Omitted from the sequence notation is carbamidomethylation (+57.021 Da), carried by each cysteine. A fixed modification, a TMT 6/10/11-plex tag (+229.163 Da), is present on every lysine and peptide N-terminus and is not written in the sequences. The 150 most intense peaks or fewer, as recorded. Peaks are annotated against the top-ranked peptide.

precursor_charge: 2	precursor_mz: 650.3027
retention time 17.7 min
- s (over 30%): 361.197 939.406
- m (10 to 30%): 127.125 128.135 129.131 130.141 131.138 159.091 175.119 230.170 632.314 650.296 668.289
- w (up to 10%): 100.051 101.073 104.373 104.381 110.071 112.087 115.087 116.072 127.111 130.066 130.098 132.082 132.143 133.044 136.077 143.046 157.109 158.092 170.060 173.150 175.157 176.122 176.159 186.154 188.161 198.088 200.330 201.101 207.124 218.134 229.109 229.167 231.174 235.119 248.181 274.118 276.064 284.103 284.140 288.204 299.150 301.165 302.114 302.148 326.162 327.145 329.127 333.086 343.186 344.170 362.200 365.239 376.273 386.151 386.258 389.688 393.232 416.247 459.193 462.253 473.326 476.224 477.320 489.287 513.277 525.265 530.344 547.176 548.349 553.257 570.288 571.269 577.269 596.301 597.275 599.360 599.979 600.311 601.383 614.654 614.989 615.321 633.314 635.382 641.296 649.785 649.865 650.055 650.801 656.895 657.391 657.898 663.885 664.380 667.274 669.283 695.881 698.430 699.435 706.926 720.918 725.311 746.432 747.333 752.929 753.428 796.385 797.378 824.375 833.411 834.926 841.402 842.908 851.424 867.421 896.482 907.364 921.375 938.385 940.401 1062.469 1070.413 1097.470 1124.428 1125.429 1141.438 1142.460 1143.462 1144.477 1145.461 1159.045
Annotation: 361.197 y2, 939.406 b6, 129.131 reporter, 130.141 reporter, 127.125 reporter, 128.135 reporter, 131.138 reporter, 230.170 tag ion, 668.289 b3, 175.119 y1, 632.314 y5, 159.091 immonium W, 393.232 b1, 344.170 y2-NH3, 725.311 b4, 796.385 a5, 362.200 y2 isotope, 824.375 b5, 158.092 y1-NH3, 365.239 a1, 553.257 b2, 112.087 immonium R-NH3, 907.364 y7, 274.118 int(DW-CO), 302.114 int(DW), 136.077 immonium Y, 157.109 y1-H2O, 231.174 tag ion isotope, 133.044 immonium C(cam), 333.086 int(CN(deam)G), 633.314 y5 isotope, 343.186 y2-H2O, 641.296 p-H2O^2+, 525.265 a2, 276.064 int(CN(deam)), 476.224 y3, 747.333 y6, 459.193 y3-NH3, 176.122 y1 isotope, 132.143 reporter isotope
Peptide call: YCN(deam)GVDWR (0.99)
Monoisotopic mass: 1298.5917 Da
Matched intensity: 72%
Cleavages seen: 7 of 7
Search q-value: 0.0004
Organism: Gallus gallus
Measured neutral mass: 1298.591 Da
Order not fixed by the main ion series: none

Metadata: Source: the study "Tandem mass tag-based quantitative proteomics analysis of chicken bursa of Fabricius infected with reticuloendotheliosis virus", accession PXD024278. Taxonomy: Gallus gallus. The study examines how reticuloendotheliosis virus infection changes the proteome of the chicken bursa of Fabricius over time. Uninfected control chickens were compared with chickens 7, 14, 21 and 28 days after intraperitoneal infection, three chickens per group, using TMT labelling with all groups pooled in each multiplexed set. Experimental condition: strain: specific-pathogen-free chicken; material: bursa of Fabricius; fraction: 5. Enzymatic digestion was performed using trypsin. Fragmentation was carried out by HCD, with Q Exactive Plus as the instrument.